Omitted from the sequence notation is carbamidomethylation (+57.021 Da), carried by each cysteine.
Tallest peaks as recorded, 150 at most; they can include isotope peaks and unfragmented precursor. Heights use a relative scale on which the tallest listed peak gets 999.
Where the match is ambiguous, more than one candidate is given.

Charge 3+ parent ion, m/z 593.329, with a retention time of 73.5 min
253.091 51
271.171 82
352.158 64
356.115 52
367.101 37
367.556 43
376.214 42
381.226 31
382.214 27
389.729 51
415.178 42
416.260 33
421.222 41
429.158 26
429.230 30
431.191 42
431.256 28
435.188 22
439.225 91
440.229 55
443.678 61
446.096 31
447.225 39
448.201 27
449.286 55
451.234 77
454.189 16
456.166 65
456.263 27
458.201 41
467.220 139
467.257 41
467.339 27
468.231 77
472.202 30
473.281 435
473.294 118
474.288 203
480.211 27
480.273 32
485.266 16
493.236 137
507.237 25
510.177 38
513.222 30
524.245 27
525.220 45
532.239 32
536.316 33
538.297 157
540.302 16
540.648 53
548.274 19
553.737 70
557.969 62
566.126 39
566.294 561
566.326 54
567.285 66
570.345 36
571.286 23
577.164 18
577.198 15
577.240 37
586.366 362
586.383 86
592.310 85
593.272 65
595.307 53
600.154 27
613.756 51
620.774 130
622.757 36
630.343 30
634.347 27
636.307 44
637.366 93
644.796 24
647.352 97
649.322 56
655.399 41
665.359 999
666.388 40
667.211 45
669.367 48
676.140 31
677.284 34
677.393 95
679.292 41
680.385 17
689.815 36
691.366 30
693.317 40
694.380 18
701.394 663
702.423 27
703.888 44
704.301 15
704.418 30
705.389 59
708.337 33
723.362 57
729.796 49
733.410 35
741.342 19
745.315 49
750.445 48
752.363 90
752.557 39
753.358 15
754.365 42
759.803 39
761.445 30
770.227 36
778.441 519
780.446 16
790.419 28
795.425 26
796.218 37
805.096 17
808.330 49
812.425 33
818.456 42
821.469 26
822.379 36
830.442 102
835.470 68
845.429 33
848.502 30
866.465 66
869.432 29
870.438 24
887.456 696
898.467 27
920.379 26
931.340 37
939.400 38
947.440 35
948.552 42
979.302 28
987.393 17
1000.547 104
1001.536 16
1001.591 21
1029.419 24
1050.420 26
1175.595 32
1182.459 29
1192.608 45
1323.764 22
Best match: TIDHVVILGEDLGQLR
Confidence: secure
Mods: none; Explained intensity: 54%; Cleavages seen: 10 of 15; Observed mass: 1776.965 Da; Stretches of unproven order: T1-H4, Q14-R16
Peaks accounted for: 416.260 y3, 473.281 y4, 586.366 y5, 701.394 y6, 830.442 y7, 887.456 y8, 1000.547 y9, 467.220 b4, 566.294 b5, 665.359 b6, 778.441 b7, 389.729 b7(2+), 948.552 b9, 1192.608 b11, 271.171 y2-NH3, 456.263 y4-NH3, 812.425 y7-H2O, 869.432 y8-H2O, 548.274 b5-H2O, 647.352 b6-H2O, 538.297 a5, 637.366 a6, 750.445 a7, 253.091 int DH, 352.158 int DHV, 449.286 int HVVI, 474.288 y4 isotope, 870.438 y8-H2O isotope

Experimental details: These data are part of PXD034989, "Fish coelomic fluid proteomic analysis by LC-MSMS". The proteins underwent trypsin digestion. The mass spectrometer used for acquisition was timsTOF Pro.